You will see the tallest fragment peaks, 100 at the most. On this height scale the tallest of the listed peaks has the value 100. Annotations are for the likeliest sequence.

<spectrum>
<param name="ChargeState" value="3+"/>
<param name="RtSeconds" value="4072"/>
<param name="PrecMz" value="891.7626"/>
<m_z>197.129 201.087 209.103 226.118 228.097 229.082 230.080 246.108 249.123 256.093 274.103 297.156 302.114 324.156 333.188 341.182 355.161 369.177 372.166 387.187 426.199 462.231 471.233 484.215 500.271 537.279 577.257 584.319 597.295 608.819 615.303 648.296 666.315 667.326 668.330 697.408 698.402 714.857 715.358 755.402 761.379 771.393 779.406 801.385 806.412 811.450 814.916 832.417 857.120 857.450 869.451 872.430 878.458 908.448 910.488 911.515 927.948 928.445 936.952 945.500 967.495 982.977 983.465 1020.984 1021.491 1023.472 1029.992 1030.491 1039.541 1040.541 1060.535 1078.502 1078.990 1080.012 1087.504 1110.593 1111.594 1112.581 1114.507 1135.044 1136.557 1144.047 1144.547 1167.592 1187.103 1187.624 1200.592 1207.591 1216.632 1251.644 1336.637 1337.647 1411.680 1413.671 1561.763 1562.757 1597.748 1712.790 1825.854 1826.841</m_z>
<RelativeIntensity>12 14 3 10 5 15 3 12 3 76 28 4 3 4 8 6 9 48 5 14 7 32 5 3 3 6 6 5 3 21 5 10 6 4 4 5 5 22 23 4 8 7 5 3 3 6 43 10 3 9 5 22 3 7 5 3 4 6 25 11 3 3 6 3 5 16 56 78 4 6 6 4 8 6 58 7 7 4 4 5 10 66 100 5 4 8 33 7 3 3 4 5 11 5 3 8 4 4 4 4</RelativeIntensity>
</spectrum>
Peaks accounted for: 333.19 y3, 462.23 y4, 577.26 y5, 648.30 y6, 761.38 y7, 832.42 y8, 945.50 y9, 1060.54 y10, 1216.63 y11, 608.82 y11^2+, 714.86 y13^2+, 771.39 y14^2+, 814.92 y15^2+, 872.43 y16^2+, 936.95 y17^2+, 1029.99 y18^2+, 1087.50 y19^2+, 1144.05 y20^2+, 1200.59 y21^2+, 274.10 b2, 387.19 b3, 500.27 b4, 615.30 b5, 801.39 b6, 1411.68 y13-NH3, 927.95 y17-H2O^2+, 928.45 y17-NH3^2+, 1020.98 y18-H2O^2+, 1078.50 y19-H2O^2+, 1078.99 y19-NH3^2+, 1135.04 y20-H2O^2+, 256.09 b2-H2O, 369.18 b3-H2O, 246.11 a2, 201.09 int. EA, 302.11 int. DW, 484.22 int. PDRD, 597.30 int. PDRDL, 715.36 y13^2+ iso1, 1021.49 y18-H2O^2+ iso1, 1030.49 y18^2+ iso1, 1144.55 y20^2+ iso1
Best hit: (cam)-DTILDWEDSLPDRDLALADEASR
Conf.: possible
Other candidates: D(cam)TILDWEDSLPDRDLALADEASR, unlikely

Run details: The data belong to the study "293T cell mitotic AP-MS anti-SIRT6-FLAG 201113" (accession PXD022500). Source organism: Homo sapiens. Sample conditions: strain: HEK293T; material: cells; treatment: paclitaxel (mitotic arrest); time: mitosis; medium: DMEM with 10% fetal bovine serum; extract: anti-FLAG immunoprecipitation, in-gel digest. Digestion was done with trypsin. Instrument used: Q Exactive HF. Fragmentation used: HCD.